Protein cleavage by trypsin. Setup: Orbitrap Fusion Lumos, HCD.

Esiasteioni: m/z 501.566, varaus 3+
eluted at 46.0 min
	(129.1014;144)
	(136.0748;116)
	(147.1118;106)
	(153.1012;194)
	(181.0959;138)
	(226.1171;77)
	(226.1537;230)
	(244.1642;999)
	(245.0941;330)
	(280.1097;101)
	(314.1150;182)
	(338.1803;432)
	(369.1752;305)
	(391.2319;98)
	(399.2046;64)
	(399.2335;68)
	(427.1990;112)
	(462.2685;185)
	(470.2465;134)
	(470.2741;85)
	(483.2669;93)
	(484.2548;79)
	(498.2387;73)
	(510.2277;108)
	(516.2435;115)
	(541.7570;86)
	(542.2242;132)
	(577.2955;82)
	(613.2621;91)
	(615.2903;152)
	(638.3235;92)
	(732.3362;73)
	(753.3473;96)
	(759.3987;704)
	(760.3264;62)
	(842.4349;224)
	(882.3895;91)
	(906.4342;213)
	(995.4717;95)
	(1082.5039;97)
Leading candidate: LC[+57.0215]FSLEDKGDYR 0.99
Calculated monoisotopic mass: 1501.6871 Da
Explained intensity: 22%
Cleavages seen: 8 of 11
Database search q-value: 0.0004
Observed mass: 1501.676 Da
Order taken from the database: L1-C2, G9-D10, Y11-R12
Assignments: 136.0748 [imm(Y)]; 338.1803 [y2]; 498.2387 [y8++]; 510.2277 [y4]; 541.7570 [y9++]; 615.2903 [y10++]; 638.3235 [y5]; 732.3362 [b6-H2O]; 753.3473 [y6]; 882.3895 [y7]; 995.4717 [y8]; 1082.5039 [y9]